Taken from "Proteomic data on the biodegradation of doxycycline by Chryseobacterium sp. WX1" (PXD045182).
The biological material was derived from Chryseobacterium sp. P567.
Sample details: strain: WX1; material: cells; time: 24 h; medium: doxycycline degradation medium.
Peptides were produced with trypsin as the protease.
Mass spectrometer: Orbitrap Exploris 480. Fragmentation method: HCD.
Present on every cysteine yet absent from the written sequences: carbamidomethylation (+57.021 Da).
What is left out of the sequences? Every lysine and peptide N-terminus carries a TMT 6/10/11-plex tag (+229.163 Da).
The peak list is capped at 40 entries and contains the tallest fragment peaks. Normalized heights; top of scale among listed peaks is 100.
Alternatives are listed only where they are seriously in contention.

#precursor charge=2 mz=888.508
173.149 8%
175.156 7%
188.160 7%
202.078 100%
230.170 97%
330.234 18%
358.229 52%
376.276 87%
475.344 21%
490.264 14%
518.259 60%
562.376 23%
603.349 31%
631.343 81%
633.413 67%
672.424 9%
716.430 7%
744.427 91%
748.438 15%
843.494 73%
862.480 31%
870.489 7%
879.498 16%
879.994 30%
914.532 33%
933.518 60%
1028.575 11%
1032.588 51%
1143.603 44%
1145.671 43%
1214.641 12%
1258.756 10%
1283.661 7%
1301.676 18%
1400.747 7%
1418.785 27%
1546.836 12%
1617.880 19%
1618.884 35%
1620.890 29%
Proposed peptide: QCIIVANDASVK
ID confidence: confident, 99%
Calculated monoisotopic mass: 1775.0017 Da; Matched intensity: 83%; Neutral mass: 1775.001 Da; Order taken from the database: none
Fragment annotation: 230.170 (intact tag); 744.427 (b4); 376.276 (y1); 631.343 (b3); 843.494 (b5); 633.413 (y4); 518.259 (b2); 933.518 (y7); 358.229 (b1); 1032.588 (y8); 1143.603 (b8); 1145.671 (y9); 914.532 (b6); 603.349 (a3); 862.480 (y6); 879.994 (precursor-NH3(2+)); 1418.785 (y11); 562.376 (y3); 475.344 (y2); 330.234 (a1); 1301.676 (b10); 879.498 (precursor-H2O(2+)); 748.438 (y5); 490.264 (a2); 1214.641 (b9); 1028.575 (b7); 1258.756 (y10); 1400.747 (b11); 716.430 (a4); 1283.661 (b10-H2O)